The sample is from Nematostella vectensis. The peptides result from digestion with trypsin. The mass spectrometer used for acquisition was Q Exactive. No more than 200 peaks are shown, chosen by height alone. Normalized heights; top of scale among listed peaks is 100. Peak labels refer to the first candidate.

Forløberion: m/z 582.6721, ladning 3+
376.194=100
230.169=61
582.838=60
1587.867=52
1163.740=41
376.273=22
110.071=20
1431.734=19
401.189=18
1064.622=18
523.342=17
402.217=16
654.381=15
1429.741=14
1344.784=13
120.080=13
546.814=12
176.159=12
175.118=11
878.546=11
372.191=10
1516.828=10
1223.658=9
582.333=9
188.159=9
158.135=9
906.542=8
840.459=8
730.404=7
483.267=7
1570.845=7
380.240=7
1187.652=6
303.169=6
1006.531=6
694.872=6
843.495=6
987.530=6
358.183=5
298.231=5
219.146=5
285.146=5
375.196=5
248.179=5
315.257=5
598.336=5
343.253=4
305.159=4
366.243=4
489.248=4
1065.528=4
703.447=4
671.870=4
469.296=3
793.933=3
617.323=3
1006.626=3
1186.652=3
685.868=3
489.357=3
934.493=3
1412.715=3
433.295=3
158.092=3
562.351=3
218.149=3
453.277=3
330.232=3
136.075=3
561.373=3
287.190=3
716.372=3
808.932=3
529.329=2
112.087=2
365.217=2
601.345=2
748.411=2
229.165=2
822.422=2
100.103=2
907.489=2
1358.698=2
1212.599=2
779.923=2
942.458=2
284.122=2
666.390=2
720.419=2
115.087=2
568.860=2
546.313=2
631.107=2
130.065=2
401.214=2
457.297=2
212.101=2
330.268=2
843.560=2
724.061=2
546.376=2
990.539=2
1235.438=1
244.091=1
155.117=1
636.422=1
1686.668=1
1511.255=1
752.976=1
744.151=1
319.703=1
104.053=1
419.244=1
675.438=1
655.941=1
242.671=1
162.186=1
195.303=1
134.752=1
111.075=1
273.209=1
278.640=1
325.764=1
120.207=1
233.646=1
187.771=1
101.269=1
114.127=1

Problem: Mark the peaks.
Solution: 376.273 -> y1 +K[+229.1629], 523.342 -> y2 +F, 654.381 -> y3 +M, 840.459 -> y4 +W, 987.530 -> y5 +F, 1344.784 -> y6 +K[+229.1629], 730.404 -> y7 2+ +D, 287.190 -> b1 +[+229.1629]-G, 402.217 -> b2 +D, 380.240 -> b3 2+ +K[+229.1629], 906.542 -> b4 +F, 546.814 -> b5 2+ +W, 1223.658 -> b6 +M, 685.868 -> b7 2+ +F, 878.546 -> a4, 104.053 -> imm M, 120.080 -> imm F, 230.169 -> intact tag

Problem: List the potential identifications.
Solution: [+229.1629]-GDK[+229.1629]FWMFK[+229.1629]
Match confidence: secure
Close rivals: none

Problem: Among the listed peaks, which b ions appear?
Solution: b1, b2, b3, b4, b5, b6 and b7.

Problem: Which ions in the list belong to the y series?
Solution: y1, y2, y3, y4, y5, y6 and y7.

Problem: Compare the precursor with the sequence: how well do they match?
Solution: Theoretical m/z = 582.6720, thus error = +0.1 ppm.